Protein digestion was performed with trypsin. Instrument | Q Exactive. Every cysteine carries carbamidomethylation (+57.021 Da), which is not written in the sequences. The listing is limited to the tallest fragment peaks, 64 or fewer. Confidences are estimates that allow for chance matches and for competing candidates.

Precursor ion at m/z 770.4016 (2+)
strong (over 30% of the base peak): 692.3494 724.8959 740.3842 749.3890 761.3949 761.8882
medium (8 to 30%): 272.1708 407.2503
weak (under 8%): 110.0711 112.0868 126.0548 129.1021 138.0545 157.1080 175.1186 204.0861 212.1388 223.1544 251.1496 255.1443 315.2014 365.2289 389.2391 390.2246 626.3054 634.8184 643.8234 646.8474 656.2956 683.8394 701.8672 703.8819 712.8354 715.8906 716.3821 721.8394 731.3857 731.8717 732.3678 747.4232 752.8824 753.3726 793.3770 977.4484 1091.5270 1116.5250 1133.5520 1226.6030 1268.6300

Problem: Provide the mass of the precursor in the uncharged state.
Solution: 1538.789 Da = 2 × (m/z − 1.00728).

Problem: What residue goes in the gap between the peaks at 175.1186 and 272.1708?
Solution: For a gap of 97.0522, the match is proline (P), with residue mass 97.0528.

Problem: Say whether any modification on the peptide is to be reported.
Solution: The answer is no.

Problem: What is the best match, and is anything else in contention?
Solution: HLRPCEYVGRPR (prob. 0.99)

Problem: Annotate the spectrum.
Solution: 761.8882 precursor-NH3 2+, 761.3949 precursor-H2O 2+, 272.1708 y_2, 407.2503 b_3, 1133.5520 y_9, 110.0711 imm. H, 251.1496 b_2, 634.8184 b_10 2+, 223.1544 a_2, 793.3770 b_6, 157.1080 y_1-H2O, 747.4232 y_6, 390.2246 b_3-NH3, 1116.5250 y_9-NH3, 1268.6300 b_10, 175.1186 y_1, 112.0868 imm. R-NH3, 626.3054 b_10-NH3 2+, 701.8672 y_11 2+, 389.2391 b_3-H2O, 255.1443 y_2-NH3